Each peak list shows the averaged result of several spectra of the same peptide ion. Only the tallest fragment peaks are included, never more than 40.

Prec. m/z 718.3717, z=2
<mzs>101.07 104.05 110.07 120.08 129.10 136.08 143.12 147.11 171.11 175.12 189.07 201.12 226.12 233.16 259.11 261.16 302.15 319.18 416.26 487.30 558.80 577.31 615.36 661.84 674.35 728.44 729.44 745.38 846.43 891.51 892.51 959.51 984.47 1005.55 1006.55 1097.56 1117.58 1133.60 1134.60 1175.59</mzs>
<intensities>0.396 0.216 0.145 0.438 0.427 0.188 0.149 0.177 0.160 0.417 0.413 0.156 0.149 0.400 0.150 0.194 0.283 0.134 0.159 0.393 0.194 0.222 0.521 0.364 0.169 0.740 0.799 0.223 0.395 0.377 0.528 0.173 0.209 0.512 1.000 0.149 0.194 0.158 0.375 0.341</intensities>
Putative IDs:
#1 MGLQ[Deamidated]NYLQAQIR	75%
#2 MGLQN[Deamidated]YLQAQIR	25%
The peaks do not settle the modification site.
From protein: Bacterioferritin (bfr, P0ABD3)
Location: 144-155
Organism: Escherichia coli
Interpreted peaks under the best match: y6 at 728.44, y5 at 615.36, y8 at 1005.55, y1 at 175.12, b2 at 189.07, Imm-Q at 101.07, y4 at 487.30, y7 at 891.51, b3 at 302.15, Imm-M at 104.05, Imm-Y at 136.08, y3 at 416.26

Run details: The sample originates from Escherichia coli. Peptides were fragmented with HCD.